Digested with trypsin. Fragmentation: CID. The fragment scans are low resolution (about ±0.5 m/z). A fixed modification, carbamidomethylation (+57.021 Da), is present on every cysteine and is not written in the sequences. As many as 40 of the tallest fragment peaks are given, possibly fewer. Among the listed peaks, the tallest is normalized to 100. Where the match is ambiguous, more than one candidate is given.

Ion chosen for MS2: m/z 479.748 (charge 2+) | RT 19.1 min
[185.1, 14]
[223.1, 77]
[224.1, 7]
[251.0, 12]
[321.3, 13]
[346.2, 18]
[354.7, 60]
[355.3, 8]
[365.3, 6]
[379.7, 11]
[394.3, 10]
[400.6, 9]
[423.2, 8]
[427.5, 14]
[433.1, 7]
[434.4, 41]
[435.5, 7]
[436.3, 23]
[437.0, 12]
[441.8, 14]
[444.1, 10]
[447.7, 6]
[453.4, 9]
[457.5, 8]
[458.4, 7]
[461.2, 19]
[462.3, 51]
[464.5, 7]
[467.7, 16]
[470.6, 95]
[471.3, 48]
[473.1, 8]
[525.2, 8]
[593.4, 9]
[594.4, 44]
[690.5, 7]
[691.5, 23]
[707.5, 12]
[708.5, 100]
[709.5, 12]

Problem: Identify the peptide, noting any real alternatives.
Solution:
- SYNCLK[Label:13C(6)15N(2)]R[Label:13C(6)15N(4)] | 99%

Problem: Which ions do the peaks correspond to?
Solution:
m/z 185.1: y1+
m/z 223.1: a2+
m/z 321.3: y2+
m/z 354.7: y5++
m/z 365.3: b3+
m/z 434.4: y3+
m/z 435.5: y3+ isotope
m/z 436.3: y6++
m/z 470.6: parent-H2O++
m/z 525.2: b4+
m/z 594.4: y4+
m/z 690.5: y5-H2O+
m/z 708.5: y5+
m/z 709.5: y5+ isotope

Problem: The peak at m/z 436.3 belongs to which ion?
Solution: It is y6++ at m/z 436.3: the last 6 residues (YNCLKR), charge 2+.

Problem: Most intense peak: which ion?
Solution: m/z 708.5 is labelled y5+, which refers to the last 5 residues (NCLKR), charge 1+.